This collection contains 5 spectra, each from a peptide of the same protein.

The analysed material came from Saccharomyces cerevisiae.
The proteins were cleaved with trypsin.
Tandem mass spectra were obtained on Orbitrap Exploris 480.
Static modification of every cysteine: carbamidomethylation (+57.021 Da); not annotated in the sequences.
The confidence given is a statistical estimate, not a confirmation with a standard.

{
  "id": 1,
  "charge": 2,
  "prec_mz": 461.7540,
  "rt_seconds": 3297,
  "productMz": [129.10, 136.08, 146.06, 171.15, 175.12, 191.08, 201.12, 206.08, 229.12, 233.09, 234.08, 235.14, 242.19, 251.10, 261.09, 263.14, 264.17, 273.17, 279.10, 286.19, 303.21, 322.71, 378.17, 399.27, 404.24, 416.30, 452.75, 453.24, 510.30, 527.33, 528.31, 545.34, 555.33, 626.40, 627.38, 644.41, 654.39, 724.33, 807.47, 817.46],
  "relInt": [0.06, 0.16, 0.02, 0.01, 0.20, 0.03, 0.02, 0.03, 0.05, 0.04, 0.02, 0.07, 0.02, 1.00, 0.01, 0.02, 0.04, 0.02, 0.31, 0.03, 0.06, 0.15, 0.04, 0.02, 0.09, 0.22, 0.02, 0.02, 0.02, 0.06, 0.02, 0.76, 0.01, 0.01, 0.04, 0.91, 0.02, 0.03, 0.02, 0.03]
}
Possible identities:
- DYVELKR (secure)
Fragment matches:
| m/z | ion |
|---|---|
| 136.08 | Imm-Y |
| 175.12 | y(1) |
| 201.12 | int VE-CO |
| 229.12 | int VE |
| 235.14 | int YV-CO |
| 242.19 | int LK |
| 251.10 | a(2) |
| 261.09 | b(2)-H2O |
| 263.14 | int YV |
| 264.17 | y(4)-H2O++ |
| 273.17 | y(4)++ |
| 279.10 | b(2) |
| 286.19 | y(2)-NH3 |
| 303.21 | y(2) |
| 322.71 | y(5)++ |
| 378.17 | b(3) |
| 399.27 | y(3)-NH3 |
| 404.24 | y(6)++ |
| 416.30 | y(3) |
| 452.75 | parent-H2O++ |
| 453.24 | parent-NH3++ |
| 527.33 | y(4)-H2O |
| 528.31 | y(4)-NH3 |
| 545.34 | y(4) |
| 626.40 | y(5)-H2O |
| 627.38 | y(5)-NH3 |
| 644.41 | y(5) |
| 807.47 | y(6) |

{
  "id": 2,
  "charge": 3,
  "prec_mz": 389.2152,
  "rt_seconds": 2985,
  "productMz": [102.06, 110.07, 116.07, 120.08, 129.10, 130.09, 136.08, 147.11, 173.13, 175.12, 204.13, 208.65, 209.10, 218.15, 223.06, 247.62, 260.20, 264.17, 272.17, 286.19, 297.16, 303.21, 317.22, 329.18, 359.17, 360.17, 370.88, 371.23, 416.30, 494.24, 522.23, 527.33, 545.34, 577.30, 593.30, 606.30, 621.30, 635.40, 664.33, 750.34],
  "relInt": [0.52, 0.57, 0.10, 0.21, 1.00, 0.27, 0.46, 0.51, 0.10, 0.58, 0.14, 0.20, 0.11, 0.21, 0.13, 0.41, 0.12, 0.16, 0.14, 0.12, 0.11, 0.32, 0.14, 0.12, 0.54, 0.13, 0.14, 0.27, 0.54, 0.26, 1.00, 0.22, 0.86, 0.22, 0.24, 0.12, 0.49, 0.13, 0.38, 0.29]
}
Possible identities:
- SRDYVELKR (secure)
Fragment matches:
| m/z | ion |
|---|---|
| 102.06 | Imm-E |
| 136.08 | Imm-Y |
| 175.12 | y(1) |
| 208.65 | y(3)++ |
| 264.17 | y(4)-H2O++ |
| 286.19 | y(2)-NH3 |
| 303.21 | y(2) |
| 359.17 | b(3) |
| 371.23 | int ELK |
| 416.30 | y(3) |
| 494.24 | a(4) |
| 522.23 | b(4) |
| 527.33 | y(4)-H2O |
| 545.34 | y(4) |
| 593.30 | a(5) |
| 621.30 | b(5) |
| 750.34 | b(6) |

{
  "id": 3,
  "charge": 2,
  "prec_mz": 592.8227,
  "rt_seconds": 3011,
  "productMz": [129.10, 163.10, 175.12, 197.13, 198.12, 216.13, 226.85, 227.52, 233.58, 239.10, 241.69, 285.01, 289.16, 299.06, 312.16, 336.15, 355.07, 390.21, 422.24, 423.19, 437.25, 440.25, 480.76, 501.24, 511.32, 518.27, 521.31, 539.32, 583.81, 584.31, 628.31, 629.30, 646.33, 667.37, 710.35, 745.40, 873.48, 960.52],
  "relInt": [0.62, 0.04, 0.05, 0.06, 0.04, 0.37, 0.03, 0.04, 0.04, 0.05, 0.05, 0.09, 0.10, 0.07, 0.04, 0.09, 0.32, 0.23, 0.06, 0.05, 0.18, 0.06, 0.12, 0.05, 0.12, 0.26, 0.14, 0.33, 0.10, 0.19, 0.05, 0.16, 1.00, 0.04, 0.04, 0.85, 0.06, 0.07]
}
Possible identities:
- [-17.0265]-QLSKVQQTGGR (secure)
Fragment matches:
| m/z | ion |
|---|---|
| 175.12 | y(1) |
| 197.13 | a(2) |
| 198.12 | int SK-H2O |
| 216.13 | int SK |
| 289.16 | y(3) |
| 312.16 | b(3) |
| 390.21 | y(4) |
| 422.24 | b(4)-H2O |
| 437.25 | y(8)++ |
| 440.25 | b(4) |
| 480.76 | y(9)++ |
| 501.24 | y(5)-NH3 |
| 511.32 | a(5) |
| 518.27 | y(5) |
| 521.31 | b(5)-H2O |
| 539.32 | b(5) |
| 583.81 | parent-H2O++ |
| 584.31 | parent-NH3++ |
| 628.31 | y(6)-H2O |
| 629.30 | y(6)-NH3 |
| 646.33 | y(6) |
| 667.37 | b(6) |
| 745.40 | y(7) |
| 873.48 | y(8) |
| 960.52 | y(9) |

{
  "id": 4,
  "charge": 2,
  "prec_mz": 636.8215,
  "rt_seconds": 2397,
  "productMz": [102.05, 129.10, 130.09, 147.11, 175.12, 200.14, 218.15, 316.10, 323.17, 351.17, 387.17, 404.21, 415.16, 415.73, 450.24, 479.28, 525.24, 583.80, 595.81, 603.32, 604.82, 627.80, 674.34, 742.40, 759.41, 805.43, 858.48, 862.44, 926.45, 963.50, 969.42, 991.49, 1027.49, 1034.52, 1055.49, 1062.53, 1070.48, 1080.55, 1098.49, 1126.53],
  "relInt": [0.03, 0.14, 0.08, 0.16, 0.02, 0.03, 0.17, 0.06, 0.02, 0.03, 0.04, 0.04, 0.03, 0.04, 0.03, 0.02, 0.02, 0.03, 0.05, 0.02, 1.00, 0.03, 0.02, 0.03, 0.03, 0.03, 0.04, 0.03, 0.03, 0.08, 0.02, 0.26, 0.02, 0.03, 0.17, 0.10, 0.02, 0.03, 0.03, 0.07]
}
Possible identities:
- [-17.0265]-QGM[+15.9949]VVRAQGEAK (secure)
Fragment matches:
| m/z | ion |
|---|---|
| 102.05 | Imm-E |
| 129.10 | y(1)-H2O |
| 130.09 | y(1)-NH3 |
| 147.11 | y(1) |
| 200.14 | y(2)-H2O |
| 218.15 | y(2) |
| 316.10 | b(3) |
| 351.17 | b(4)-CH4SO |
| 387.17 | a(4) |
| 404.21 | y(4) |
| 415.16 | b(4) |
| 604.82 | parent-CH4SO++ |
| 759.41 | y(7) |
| 805.43 | b(8)-CH4SO |
| 858.48 | y(8) |
| 926.45 | b(9) |
| 991.49 | b(10)-CH4SO |
| 1055.49 | b(10) |
| 1062.53 | b(11)-CH4SO |
| 1126.53 | b(11) |

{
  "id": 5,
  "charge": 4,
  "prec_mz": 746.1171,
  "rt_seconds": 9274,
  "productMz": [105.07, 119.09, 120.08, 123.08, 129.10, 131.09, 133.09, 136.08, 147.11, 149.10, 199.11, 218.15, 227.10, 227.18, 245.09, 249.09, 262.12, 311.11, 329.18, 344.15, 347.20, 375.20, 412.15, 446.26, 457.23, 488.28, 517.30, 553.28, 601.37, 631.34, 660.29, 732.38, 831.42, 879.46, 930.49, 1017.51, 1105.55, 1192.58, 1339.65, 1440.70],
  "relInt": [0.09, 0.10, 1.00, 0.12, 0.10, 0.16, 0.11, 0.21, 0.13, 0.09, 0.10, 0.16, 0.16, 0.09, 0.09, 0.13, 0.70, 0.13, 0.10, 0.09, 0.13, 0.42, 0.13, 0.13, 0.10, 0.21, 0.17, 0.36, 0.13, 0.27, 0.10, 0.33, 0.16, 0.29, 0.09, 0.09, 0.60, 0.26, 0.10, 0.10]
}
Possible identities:
- FNILLDDVSITYM[+15.9949]TFSPEFTNAVEAK (secure)
Fragment matches:
| m/z | ion |
|---|---|
| 120.08 | Imm-F |
| 129.10 | y(1)-H2O |
| 136.08 | Imm-Y |
| 147.11 | y(1) |
| 199.11 | int PE-CO |
| 218.15 | y(2) |
| 227.10 | int PE |
| 227.18 | int IL |
| 245.09 | b(2)-NH3 |
| 249.09 | int M[+15.9949]T |
| 262.12 | b(2) |
| 311.11 | int YM[+15.9949] |
| 329.18 | y(3)-H2O |
| 344.15 | int LDD |
| 347.20 | y(3) |
| 375.20 | b(3) |
| 412.15 | int TYM[+15.9949] |
| 446.26 | y(4) |
| 488.28 | b(4) |
| 517.30 | y(5) |
| 553.28 | y(10)++ |
| 601.37 | b(5) |
| 631.34 | y(6) |
| 732.38 | y(7) |
| 831.42 | b(7) |
| 879.46 | y(8) |
| 930.49 | b(8) |
| 1017.51 | b(9) |
| 1105.55 | y(10) |
| 1192.58 | y(11) |
| 1339.65 | y(12) |
| 1440.70 | y(13) |

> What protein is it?
Prohibitin-2 (PHB2, P50085).

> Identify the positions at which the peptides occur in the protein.
QLSKVQQTGGR (18-28), FNILLDDVSITYMTFSPEFTNAVEAK (192-217), QGMVVRAQGEAK (239-250), SRDYVELKR (262-270), DYVELKR (264-270).

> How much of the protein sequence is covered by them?
19%, that is 58 of 310 residues.